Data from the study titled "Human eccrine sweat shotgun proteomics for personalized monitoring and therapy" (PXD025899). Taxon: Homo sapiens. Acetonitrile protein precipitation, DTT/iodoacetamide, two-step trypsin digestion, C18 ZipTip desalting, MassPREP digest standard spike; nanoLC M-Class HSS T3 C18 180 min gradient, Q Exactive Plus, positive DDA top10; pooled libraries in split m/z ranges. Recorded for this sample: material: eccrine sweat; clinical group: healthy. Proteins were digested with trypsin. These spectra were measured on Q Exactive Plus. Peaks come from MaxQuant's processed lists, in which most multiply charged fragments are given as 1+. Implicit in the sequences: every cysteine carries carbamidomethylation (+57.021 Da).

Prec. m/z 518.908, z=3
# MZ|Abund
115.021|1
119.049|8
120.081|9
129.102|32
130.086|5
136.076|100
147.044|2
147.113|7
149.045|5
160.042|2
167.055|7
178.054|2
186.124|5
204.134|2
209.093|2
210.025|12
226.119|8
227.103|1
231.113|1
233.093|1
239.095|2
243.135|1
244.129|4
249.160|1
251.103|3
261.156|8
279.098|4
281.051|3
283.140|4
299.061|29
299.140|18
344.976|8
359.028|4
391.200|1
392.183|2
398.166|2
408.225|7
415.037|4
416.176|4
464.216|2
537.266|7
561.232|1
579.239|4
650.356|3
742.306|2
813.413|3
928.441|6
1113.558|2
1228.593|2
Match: YYDGKDYIEFNK (0.99)
PTMs: none
Formula: C73H99N15O23
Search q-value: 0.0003
Observed mass: 1553.702 Da
Cleavage: one end was not made by the enzyme
Assigned peaks: immonium F (120.081) | y1-H2O (129.102) | y1-NH3 (130.086) | immonium Y (136.076) | y1 (147.113) | internal GK (186.124) | internal IE (243.135) | y2-NH3 (244.129) | internal YD-CO (251.103) | y2 (261.156) | internal YD (279.098) | a2 (299.140) | y3-NH3 (391.200) | internal DYI (392.183) | y3 (408.225) | internal DGKD (416.176) | internal YDGK (464.216) | y4 (537.266) | y5 (650.356) | b6 (742.306) | y6 (813.413) | y7 (928.441) | y9 (1113.558) | y10 (1228.593)